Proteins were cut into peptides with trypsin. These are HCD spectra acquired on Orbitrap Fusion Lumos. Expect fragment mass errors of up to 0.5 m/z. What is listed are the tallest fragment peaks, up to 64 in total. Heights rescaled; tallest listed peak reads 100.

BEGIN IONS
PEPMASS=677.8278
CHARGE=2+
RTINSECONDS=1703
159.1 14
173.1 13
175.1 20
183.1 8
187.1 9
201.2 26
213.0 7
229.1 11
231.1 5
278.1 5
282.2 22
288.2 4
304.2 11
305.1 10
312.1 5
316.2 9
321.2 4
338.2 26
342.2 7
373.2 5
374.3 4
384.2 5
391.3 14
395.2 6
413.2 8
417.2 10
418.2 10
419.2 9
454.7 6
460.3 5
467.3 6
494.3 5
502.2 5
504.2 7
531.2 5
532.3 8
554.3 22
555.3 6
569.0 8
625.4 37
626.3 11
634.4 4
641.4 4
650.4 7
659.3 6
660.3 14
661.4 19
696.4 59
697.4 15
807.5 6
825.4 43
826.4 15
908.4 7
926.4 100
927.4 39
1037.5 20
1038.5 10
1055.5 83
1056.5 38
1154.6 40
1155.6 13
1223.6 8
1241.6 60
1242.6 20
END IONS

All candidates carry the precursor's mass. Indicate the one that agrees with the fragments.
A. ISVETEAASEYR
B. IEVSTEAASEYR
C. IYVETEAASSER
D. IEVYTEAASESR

The peptide is ISVETEAASEYR (A).

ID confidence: 99%
Annotation: 175.1 y1 +R; 338.2 y2 +Y; 467.3 y3 +E; 554.3 y4 +S; 625.4 y5 +A; 696.4 y6 +A; 825.4 y7 +E; 413.2 y7 2+; 926.4 y8 +T; 1055.5 y9 +E; 1154.6 y10 +V; 1241.6 y11 +S; 201.2 b2 +IS; 659.3 b6; 321.2 y2-NH3; 807.5 y7-H2O; 908.4 y8-H2O; 454.7 y8-H2O 2+; 1037.5 y9-H2O; 1223.6 y11-H2O; 183.1 b2-H2O; 282.2 b3-H2O; 641.4 b6-H2O; 173.1 a2; 555.3 y4 13C; 626.3 y5 13C; 697.4 y6 13C; 826.4 y7 13C; 927.4 y8 13C; 1056.5 y9 13C; 1155.6 y10 13C; 1242.6 y11 13C